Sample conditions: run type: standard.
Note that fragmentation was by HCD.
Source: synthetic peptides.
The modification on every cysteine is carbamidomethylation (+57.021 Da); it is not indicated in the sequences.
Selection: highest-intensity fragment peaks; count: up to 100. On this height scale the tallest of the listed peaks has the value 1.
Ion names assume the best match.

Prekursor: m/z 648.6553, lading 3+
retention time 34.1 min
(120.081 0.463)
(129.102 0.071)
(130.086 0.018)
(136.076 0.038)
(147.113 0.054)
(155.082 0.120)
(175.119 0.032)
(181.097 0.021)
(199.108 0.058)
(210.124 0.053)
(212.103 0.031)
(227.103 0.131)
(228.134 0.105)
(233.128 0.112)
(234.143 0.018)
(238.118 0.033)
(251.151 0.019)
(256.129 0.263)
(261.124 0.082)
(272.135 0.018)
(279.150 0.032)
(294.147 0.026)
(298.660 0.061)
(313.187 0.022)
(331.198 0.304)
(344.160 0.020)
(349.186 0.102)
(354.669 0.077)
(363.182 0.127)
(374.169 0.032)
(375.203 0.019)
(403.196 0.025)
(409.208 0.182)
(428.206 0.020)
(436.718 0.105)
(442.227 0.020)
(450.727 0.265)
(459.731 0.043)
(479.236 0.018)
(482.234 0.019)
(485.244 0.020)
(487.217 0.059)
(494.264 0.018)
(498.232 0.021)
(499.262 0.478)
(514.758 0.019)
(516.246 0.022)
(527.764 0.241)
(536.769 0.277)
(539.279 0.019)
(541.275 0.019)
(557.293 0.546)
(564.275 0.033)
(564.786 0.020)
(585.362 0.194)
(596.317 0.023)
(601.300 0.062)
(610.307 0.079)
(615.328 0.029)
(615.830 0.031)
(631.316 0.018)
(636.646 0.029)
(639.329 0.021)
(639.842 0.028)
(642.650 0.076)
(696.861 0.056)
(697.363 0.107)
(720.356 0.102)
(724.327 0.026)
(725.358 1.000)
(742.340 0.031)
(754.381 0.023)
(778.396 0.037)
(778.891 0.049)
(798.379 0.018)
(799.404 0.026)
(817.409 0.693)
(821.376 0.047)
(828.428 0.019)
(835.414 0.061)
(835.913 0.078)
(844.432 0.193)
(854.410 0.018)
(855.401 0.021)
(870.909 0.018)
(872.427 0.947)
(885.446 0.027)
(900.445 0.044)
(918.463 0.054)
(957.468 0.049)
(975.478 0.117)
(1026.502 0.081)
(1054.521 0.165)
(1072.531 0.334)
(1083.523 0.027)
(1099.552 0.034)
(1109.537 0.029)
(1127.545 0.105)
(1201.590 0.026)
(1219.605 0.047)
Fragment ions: 147.113 = y1 | 234.143 = y2 | 331.198 = y3 | 557.293 = y5 | 279.150 = y5^2 | 720.356 = y6 | 817.409 = y7 | 409.208 = y7^2 | 918.463 = y8 | 459.731 = y8^2 | 975.478 = y9 | 1072.531 = y10 | 536.769 = y10^2 | 1219.605 = y11 | 610.307 = y11^2 | 272.135 = b2 | 499.262 = b4 | 596.317 = b5 | 298.660 = b5^2 | 725.358 = b6 | 363.182 = b6^2 | 872.427 = b7 | 436.718 = b7^2 | 485.244 = b8^2 | 1026.502 = b9 | 1127.545 = b10 | 564.275 = b10^2 | 129.102 = y1-18 | 130.086 = y1-17 | 313.187 = y3-18 | 442.227 = y4-18 | 539.279 = y5-18 | 799.404 = y7-18 | 900.445 = y8-18 | 450.727 = y8-18^2 | 957.468 = y9-18 | 479.236 = y9-18^2 | 1054.521 = y10-18 | 527.764 = y10-18^2 | 1201.590 = y11-18 | 601.300 = y11-18^2 | 482.234 = b4-17 | 354.669 = b6-17^2 | 854.410 = b7-18 | 855.401 = b7-17 | 428.206 = b7-17^2 | 1109.537 = b10-18 | 798.379 = b14-18^2 | 697.363 = a6 | 844.432 = a7 | 1099.552 = a10 | 642.650 = precursor-18^3 | 155.082 = int. PG | 181.097 = int. TP-18 | 199.108 = int. TP | 212.103 = int. NP | 227.103 = int. PE | 228.134 = int. LN | 233.128 = int. PY-28 | 238.118 = int. PGT-18 | 256.129 = int. PGT | 261.124 = int. PY | 374.169 = int. PEF | 403.196 = int. FPGT | 487.217 = int. PYPE | 516.246 = int. PGTPY | 120.081 = imm F | 136.076 = imm Y
Shortlist: {"DRLNPEFPGTPYPEPSK": "very high, 99%"}
Modifications: none; Calculated monoisotopic mass: 1942.9425 Da; Precursor mass error: +0.8 ppm; Bonds covered: 13 of 16; Measured neutral mass: 1942.944 Da; Stretches of unproven order: D1-R2, L3-N4, P13-E14